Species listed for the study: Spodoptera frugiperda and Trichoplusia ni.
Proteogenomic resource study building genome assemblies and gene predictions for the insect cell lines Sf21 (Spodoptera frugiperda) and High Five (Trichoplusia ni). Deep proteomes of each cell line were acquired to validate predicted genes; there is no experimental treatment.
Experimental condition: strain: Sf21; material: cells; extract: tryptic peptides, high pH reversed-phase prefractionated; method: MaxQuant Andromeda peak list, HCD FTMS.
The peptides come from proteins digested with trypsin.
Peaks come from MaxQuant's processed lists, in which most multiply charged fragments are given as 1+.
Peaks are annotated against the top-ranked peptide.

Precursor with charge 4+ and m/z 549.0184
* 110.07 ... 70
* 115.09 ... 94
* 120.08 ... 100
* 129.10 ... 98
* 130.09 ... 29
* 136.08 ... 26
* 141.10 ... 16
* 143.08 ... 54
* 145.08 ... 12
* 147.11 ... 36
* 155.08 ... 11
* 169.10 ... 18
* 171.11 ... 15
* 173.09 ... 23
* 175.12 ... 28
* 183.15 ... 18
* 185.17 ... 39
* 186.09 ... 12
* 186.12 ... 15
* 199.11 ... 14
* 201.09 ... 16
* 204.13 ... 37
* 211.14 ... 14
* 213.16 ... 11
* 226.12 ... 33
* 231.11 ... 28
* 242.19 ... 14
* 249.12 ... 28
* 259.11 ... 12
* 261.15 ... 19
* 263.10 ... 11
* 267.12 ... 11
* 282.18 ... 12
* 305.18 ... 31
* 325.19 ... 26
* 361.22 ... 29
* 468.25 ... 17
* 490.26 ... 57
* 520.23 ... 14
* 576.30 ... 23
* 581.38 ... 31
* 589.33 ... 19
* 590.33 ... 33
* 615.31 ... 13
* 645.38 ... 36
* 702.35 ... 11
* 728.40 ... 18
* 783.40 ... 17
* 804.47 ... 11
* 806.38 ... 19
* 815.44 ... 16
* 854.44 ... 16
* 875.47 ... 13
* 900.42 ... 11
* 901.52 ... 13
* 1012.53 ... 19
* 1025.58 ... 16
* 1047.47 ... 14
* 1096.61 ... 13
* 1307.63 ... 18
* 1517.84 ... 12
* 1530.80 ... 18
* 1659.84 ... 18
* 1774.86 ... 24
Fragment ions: {"y1 +K": 147.11, "y2 +G": 204.13, "y3 +T": 305.18, "y4 +Y": 468.25, "y5 +F": 615.31, "y6 +L": 728.40, "y7 +F": 875.47, "y8 +H": 1012.53, "y13": 1530.80, "y14 +E": 1659.84, "y15 +D": 1774.86, "b2 +AA": 143.08, "y1-H2O": 129.10, "y1-NH3": 130.09, "y2-H2O": 186.12, "a2": 115.09, "immonium H": 110.07, "immonium F": 120.08, "immonium Y": 136.08}
Call: AAEFDEAGRPHHFLFYTGK - 0.99
PTMs: none
Share of listed intensity explained: 46%
Neutral mass: 2192.044 Da
Residues the ladder does not order: E3-F4, A7-H11